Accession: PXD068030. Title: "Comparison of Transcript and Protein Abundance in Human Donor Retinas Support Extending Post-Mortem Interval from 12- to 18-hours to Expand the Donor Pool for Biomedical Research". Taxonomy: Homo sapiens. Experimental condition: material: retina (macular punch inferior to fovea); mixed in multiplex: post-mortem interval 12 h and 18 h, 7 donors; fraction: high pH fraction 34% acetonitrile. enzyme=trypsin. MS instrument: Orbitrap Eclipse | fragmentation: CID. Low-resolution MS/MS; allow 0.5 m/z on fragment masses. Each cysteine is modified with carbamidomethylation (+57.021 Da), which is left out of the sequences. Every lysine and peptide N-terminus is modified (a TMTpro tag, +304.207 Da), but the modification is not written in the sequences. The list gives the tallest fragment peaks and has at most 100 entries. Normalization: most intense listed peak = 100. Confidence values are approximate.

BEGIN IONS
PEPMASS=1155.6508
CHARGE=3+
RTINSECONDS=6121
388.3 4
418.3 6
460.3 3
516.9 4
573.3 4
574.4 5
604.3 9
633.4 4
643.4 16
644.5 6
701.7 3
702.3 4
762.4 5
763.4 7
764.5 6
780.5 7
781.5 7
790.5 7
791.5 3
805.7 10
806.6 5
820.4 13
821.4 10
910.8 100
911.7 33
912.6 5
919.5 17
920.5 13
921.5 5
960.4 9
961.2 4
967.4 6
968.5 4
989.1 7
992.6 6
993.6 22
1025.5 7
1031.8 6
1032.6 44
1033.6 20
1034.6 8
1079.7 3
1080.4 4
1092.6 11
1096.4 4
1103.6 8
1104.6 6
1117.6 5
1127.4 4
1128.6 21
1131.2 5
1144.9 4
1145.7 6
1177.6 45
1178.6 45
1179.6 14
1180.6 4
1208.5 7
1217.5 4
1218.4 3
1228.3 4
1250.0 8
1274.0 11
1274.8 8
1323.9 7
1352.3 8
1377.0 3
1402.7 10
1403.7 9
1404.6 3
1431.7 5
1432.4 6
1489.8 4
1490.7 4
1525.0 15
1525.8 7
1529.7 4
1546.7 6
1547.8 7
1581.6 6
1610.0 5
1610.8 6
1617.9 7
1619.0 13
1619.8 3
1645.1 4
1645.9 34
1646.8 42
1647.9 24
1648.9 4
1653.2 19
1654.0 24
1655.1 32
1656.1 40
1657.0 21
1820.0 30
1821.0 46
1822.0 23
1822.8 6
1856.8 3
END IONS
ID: IGEWELIQESGVPLKPLFGPGYTGIR
Probability: 0.99
PTMs: only the fixed ones | Calculated monoisotopic mass: 3463.9365 Da | Precursor mass error: -1.7 ppm | Bonds covered: 14 of 25 | Taxon: Homo sapiens | Neutral mass: 3463.931 Da | Stretches of unproven order: G2-E3, Q8-E9, P13-L14, P16-L17, P20-R26
Fragment ions:
y7 763.4
y8 820.4
y9 967.4
y11 1177.6
y12 1610.0
y14 1820.0
y14++ 910.8
y15++ 960.4
y21++ 1274.0
b1 418.3
b3 604.3
b4 790.5
b5 919.5
b7 1145.7
b9 1402.7
b10 1489.8
b15++ 1144.9
b7-NH3 1128.6
a4 762.4
a7 1117.6
a12 1617.9
y12++ or y20-H2O+++ 805.7
b12 or b25++ 1645.9
b4 iso1 791.5
y9 iso1 968.5
b9 iso1 1403.7
b10 iso1 1490.7
y12 iso1 1610.8